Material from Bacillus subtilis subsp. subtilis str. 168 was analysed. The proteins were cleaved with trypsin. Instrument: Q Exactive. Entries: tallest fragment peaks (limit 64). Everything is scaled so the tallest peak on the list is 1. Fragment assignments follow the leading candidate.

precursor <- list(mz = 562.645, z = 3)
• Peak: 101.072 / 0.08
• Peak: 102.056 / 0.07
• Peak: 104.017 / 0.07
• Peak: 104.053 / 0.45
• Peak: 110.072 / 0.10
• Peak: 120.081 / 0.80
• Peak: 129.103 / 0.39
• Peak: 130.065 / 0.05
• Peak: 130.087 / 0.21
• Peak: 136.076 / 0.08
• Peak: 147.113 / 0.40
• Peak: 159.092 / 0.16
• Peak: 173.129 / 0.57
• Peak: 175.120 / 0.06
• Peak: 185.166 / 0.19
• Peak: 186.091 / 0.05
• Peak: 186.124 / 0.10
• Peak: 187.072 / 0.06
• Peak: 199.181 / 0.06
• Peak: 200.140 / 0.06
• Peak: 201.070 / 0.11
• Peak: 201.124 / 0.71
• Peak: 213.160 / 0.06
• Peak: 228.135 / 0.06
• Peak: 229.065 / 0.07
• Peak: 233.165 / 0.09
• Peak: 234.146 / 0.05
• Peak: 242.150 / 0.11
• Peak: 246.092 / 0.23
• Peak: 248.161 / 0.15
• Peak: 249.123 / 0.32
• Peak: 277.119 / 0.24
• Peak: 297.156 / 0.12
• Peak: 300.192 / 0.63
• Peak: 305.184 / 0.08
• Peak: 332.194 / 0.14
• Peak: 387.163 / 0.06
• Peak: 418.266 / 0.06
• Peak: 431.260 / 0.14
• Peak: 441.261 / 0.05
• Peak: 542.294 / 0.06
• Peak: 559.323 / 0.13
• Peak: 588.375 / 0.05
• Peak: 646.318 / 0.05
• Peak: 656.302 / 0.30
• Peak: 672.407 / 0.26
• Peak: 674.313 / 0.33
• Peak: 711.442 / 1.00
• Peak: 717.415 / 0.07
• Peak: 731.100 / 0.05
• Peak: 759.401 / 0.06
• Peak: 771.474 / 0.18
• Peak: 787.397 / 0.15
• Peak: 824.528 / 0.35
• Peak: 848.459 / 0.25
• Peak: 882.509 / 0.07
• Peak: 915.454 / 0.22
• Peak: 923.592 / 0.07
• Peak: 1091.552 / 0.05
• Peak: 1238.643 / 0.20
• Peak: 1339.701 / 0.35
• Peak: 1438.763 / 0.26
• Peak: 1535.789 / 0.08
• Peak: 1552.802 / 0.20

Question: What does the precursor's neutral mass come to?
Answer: Evaluating 3 × (m/z − 1.00728) gives 1684.913 Da.

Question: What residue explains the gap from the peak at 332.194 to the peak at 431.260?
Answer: Gap: 99.066 | Match: valine (V) | Residue mass: 99.068

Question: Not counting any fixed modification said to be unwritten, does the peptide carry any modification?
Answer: No.

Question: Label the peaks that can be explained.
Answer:
147.113: y1 +K
332.194: y4 +GGA
431.260: y5 +V
559.323: y6 +Q
672.407: y7 +L
771.474: y8 +V
387.163: b3 +RDD
674.313: b6 +LSS
787.397: b7 +L
915.454: b8 +Q
129.103: y1-H2O
130.087: y1-NH3
200.140: y2-H2O
201.124: y2-NH3
542.294: y6-NH3
882.509: y9-NH3
656.302: b6-H2O
1238.643: b11-NH3
646.318: a6
759.401: a7
101.072: imm Q

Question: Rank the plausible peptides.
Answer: RDDLSSLQVLQVGGAK 99%

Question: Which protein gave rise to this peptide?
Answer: 2,3-dihydroxybenzoate-AMP ligase (dhbE, P40871), residues 294 to 309.

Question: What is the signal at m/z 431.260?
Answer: m/z 431.260 represents y5, namely the last 5 residues (VGGAK), charge 1+.